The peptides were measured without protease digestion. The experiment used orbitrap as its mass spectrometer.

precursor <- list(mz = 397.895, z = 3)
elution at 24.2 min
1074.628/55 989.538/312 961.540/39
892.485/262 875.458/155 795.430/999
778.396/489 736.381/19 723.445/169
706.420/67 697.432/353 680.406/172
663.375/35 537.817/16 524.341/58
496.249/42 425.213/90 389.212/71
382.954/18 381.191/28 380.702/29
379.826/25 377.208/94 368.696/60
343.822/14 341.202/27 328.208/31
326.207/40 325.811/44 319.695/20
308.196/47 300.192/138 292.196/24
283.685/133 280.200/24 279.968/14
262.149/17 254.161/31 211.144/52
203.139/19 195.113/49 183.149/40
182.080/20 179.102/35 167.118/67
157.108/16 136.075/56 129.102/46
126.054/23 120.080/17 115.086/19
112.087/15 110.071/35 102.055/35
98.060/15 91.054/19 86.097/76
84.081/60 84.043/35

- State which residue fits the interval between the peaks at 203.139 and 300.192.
  The interval measures 97.053 and matches proline (P), residue mass 97.053.

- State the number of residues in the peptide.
  Residues: 10.

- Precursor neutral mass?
  Neutral mass = 3 × (m/z − 1.00728) = 1190.663 Da.

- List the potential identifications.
  RPRRNDPPLA (prob. 99%)

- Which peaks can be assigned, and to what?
  86.097 -> imm L/I | 112.087 -> imm R-NH3 | 167.118 -> internal PP-CO | 183.149 -> internal PL-CO | 195.113 -> internal PP | 203.139 -> y2 | 211.144 -> internal PL | 254.161 -> b2 | 283.685 -> b4^2 | 300.192 -> y3 | 308.196 -> internal PPL | 389.212 -> b6-H2O^2 | 663.375 -> b5-NH3 | 680.406 -> b5 | 736.381 -> internal PRRNDP | 795.430 -> b6 | 875.458 -> b7-NH3 | 892.485 -> b7 | 961.540 -> a8 | 989.538 -> b8

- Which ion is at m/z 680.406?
  m/z 680.406 is assigned as b5, that is, the first 5 residues (RPRRN), charge 1+.

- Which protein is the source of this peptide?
  H(+)/Cl(-) exchange transporter 3 (CLCN3, P51790), residues 659 to 668.

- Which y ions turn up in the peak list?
  y2 and y3.